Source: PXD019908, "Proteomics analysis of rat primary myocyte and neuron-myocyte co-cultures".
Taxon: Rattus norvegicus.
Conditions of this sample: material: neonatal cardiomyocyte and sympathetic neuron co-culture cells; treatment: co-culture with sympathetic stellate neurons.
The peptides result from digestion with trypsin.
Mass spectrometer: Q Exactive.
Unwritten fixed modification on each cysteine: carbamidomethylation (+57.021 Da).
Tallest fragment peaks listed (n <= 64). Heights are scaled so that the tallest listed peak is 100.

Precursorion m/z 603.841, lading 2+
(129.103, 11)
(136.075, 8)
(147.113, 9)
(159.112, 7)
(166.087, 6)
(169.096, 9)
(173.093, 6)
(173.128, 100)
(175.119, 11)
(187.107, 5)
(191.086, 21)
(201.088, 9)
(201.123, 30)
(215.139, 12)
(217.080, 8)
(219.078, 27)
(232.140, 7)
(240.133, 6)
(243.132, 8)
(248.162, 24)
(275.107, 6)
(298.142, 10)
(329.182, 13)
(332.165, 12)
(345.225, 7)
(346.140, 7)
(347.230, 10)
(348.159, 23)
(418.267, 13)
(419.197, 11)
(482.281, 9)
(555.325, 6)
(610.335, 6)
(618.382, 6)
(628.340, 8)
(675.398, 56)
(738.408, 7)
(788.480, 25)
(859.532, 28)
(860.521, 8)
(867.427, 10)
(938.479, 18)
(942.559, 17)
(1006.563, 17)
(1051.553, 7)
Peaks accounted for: 129.103 -> y1-H2O, 147.113 -> y1, 173.128 -> a2, 191.086 -> internal M[+15.9949]A-CO, 201.123 -> b2, 219.078 -> internal M[+15.9949]A, 248.162 -> y2, 329.182 -> internal ALGS, 332.165 -> internal M[+15.9949]AL, 347.230 -> y3, 348.159 -> b3, 418.267 -> y4, 419.197 -> b4, 618.382 -> y6, 675.398 -> y7, 788.480 -> y8, 859.532 -> y9, 942.559 -> y10-CH4SO, 1006.563 -> y10
Putative peptide: TVM[+15.9949]ALGSLAVTK
How sure: very high, 99%
Could also be: n/a
Modified residues: oxidation on M3; Formula: C52H95N13O17S; Monoisotopic mass: 1205.6690 Da; Intensity explained: 68%; Cleavages seen: 9 of 11; Observed mass: 1205.667 Da